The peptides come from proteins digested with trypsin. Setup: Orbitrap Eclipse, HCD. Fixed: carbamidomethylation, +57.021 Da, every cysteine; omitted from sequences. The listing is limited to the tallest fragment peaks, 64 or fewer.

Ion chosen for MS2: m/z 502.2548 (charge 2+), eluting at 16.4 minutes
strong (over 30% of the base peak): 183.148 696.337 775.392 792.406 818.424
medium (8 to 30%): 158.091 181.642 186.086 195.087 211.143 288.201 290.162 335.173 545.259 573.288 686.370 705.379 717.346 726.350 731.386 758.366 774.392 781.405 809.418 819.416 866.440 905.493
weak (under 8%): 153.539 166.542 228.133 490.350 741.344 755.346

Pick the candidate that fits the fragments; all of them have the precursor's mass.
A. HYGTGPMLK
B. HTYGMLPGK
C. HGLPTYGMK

Answer C: HGLPTYGMK.

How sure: very strong
Fragment assignments: y3 +GMK = 335.173, y6 +PTY = 696.337, y7 +L = 809.418, y8 +G = 866.440, b2 +HG = 195.087, b7 = 726.350, b3-18 = 290.162